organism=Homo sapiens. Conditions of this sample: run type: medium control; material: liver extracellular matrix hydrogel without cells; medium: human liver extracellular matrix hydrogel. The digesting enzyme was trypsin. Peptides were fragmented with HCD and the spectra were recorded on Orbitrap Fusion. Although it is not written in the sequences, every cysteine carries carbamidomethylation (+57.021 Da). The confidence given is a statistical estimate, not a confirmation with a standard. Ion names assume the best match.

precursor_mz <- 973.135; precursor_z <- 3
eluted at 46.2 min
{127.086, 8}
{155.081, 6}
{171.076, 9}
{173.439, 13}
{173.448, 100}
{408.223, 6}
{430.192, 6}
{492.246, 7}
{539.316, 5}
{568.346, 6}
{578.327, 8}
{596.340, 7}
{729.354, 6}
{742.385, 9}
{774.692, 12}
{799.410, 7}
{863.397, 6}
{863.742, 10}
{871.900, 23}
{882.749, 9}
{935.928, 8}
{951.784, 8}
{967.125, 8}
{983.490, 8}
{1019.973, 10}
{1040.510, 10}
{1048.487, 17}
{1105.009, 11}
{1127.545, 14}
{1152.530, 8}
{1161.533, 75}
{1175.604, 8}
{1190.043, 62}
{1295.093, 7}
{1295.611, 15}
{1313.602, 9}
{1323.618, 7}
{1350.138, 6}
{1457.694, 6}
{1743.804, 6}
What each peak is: 127.09 is GP-CO internal; 155.08 is GP internal; 171.08 is GP[+15.9949] internal; 408.22 is b5-H2O; 430.19 is DKGE internal; 492.25 is y11^2+; 539.32 is b6; 568.35 is a7; 578.33 is b7-H2O; 596.34 is b7; 742.39 is y8; 799.41 is y9; 882.75 is y30^3+; 967.13 is precursor-H2O^3+; 983.49 is y11; 1019.97 is y23^2+; 1040.51 is y12; 1048.49 is y24^2+; 1105.01 is y25^2+; 1127.55 is y13; 1152.53 is y26-H2O^2+; 1161.53 is y26^2+; 1190.04 is y27^2+; 1313.60 is y15; 1323.62 is y30^2+
Sequences that fit:
1. GLTGPIGP[+15.9949]P[+15.9949]GP[+15.9949]AGAP[+15.9949]GDKGESGPSGP[+15.9949]AGPTGAR: speculative, 15%
2. GLTGPIGP[+15.9949]P[+15.9949]GP[+15.9949]AGAP[+15.9949]GDKGESGPSGPAGP[+15.9949]TGAR: speculative, 15%
3. something unlisted: fair, 70%
The fragments leave the site open.
Measured neutral mass: 2916.383 Da